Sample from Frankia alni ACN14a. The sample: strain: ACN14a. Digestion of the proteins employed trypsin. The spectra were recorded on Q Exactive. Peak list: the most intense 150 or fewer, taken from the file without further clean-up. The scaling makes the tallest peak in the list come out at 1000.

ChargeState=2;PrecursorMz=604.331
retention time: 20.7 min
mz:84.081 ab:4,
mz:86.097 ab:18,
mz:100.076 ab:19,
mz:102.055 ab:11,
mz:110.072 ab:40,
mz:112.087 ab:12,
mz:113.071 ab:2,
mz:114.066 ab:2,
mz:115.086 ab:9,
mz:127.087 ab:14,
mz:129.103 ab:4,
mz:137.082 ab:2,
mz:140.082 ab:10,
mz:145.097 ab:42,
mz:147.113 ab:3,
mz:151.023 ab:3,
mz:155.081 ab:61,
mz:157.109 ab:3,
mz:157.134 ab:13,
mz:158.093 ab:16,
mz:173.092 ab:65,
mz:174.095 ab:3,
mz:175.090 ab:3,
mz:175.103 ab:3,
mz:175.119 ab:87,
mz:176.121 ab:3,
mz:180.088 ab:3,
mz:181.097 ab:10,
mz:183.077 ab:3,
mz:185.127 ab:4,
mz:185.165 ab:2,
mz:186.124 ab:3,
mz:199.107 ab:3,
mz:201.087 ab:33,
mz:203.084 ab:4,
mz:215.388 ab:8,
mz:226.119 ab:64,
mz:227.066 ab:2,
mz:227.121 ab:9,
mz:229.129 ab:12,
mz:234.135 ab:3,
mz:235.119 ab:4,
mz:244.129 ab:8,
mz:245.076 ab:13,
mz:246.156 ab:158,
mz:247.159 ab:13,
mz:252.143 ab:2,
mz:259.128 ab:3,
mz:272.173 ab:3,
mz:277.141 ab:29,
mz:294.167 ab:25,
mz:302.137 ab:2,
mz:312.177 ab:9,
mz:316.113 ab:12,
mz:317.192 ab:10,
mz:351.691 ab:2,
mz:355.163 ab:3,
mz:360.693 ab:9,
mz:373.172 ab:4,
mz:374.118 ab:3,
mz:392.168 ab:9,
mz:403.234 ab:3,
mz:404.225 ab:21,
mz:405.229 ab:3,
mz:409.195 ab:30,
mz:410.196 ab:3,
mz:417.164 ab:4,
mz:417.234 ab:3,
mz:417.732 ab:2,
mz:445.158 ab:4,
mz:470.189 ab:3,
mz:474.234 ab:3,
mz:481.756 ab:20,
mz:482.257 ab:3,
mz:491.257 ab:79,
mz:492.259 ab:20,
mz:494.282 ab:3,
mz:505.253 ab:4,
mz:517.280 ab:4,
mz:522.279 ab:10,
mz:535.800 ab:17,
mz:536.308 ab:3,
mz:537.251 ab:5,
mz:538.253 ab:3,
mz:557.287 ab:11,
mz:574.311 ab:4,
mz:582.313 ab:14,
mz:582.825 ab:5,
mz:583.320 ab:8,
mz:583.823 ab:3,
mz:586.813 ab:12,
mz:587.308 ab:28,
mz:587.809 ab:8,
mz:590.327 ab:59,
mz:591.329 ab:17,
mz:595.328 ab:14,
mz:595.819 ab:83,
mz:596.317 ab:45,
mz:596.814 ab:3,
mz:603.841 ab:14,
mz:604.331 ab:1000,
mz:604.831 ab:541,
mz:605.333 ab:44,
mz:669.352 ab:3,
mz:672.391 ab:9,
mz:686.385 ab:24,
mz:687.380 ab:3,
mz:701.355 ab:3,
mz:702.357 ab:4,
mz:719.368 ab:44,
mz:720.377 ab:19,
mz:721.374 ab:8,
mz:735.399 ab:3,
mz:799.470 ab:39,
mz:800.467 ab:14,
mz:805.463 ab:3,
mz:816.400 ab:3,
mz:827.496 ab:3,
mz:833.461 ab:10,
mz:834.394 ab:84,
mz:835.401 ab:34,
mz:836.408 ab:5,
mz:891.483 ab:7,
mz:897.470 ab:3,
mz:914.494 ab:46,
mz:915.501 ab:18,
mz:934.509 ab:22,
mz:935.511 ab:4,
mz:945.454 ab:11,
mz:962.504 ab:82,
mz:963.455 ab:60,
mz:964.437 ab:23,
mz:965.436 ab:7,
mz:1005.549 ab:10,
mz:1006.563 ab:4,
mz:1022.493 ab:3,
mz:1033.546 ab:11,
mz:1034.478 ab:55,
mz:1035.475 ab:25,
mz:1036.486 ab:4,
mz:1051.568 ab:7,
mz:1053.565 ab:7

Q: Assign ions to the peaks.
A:
175.119: y(1)
246.156: y(2)
686.385: y(6)
799.470: y(7)
914.494: y(8)
535.800: y(9)(2+)
294.167: b(2)
409.195: b(3)
522.279: b(4)
360.693: b(6)(2+)
833.461: b(7)
417.234: b(7)(2+)
962.504: b(8)
481.756: b(8)(2+)
1033.546: b(9)
517.280: b(9)(2+)
157.109: y(1)-H2O
158.093: y(1)-NH3
229.129: y(2)-NH3
669.352: y(6)-NH3
897.470: y(8)-NH3
1053.565: y(9)-NH3
277.141: b(2)-NH3
392.168: b(3)-NH3
505.253: b(4)-NH3
351.691: b(6)-H2O(2+)
494.282: a(4)
805.463: a(7)
934.509: a(8)
1005.549: a(9)
595.328: p-H2O(2+)
595.819: p-NH3(2+)
604.331: p(2+)
181.097: internal-PT-H2O
183.077: internal-EA-H2O
199.107: internal-PT
201.087: internal-EA
86.097: immonium L/I
102.055: immonium E
110.072: immonium H
112.087: immonium R-NH3
176.121: y(1) M+1
247.159: y(2) M+1
410.196: b(3) M+1
417.732: b(7)(2+) M+1
482.257: b(8)(2+) M+1
596.317: p-NH3(2+) M+1
596.814: p-NH3(2+) M+2
604.831: p(2+) M+1
605.333: p(2+) M+2
800.467: y(7) M+1
915.501: y(8) M+1
935.511: a(8) M+1

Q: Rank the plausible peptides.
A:
1) HRDLPTLEAR 0.99
Probably co-isolated: ATAEDEVSSAAR (2+), giving b(2) 173.092, b(3) 244.129, y(3) 317.192, b(4) 373.172, y(4) 404.225, y(5) 491.257, y(6) 590.327, y(7) 719.368, y(8) 834.394, y(10) 1034.478